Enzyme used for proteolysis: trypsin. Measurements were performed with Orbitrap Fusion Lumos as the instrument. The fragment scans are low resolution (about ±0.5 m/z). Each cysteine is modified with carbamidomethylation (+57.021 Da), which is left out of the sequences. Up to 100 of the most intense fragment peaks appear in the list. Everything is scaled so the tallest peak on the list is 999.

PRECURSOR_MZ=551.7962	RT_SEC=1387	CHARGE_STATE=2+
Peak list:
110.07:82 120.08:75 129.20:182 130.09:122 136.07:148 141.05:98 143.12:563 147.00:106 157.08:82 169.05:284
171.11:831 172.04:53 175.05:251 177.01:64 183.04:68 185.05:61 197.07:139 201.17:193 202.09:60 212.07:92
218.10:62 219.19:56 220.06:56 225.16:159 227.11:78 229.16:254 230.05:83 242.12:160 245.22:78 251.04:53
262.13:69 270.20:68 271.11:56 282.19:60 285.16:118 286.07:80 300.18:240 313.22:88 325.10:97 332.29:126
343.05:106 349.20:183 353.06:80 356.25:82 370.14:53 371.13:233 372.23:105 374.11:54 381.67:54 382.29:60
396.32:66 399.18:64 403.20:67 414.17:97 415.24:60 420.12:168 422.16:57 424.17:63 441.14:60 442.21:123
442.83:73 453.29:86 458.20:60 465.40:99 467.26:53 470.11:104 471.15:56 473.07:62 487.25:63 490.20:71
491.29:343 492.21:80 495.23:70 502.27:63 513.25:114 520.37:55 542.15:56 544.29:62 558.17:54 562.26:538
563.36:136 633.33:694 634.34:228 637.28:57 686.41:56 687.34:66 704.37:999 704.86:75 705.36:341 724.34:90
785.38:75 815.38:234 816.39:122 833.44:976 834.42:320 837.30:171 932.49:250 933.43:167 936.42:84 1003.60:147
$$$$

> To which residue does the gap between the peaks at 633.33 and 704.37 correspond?
The match is alanine (A): gap 71.04, residue mass 71.04.

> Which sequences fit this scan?
VAVEAAAAASSR
How sure: 0.99

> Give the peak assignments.
704.37 → y8
833.44 → y9
171.11 → b2
633.33 → y7
143.12 → a2
562.26 → y6
491.29 → y5
834.42 → y9 isotope
175.05 → y1
932.49 → y10
815.38 → y9-H2O
371.13 → a4
634.34 → y7 isotope
349.20 → y3
420.12 → y4
933.43 → y10 isotope
242.12 → a3
1003.60 → y11
563.36 → y6 isotope
442.21 → a5
513.25 → a6
470.11 → b5
157.08 → y1-H2O
492.21 → y5 isotope
245.22 → y2-NH3
262.13 → y2
270.20 → b3
403.20 → y4-NH3
687.34 → y8-NH3
399.18 → b4
502.27 → y11++
544.29 → y6-H2O
686.41 → y8-H2O

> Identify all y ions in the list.
y1, y2, y3, y4, y5, y6, y7, y8, y9, y10 and y11.

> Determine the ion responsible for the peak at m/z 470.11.
m/z 470.11 is due to b5, that is, the first 5 residues (VAVEA), charge 1+.

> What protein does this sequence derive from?
Midasin (CHLRE_03g161800v5, A0A2K3DWG3), residues 3862 to 3873.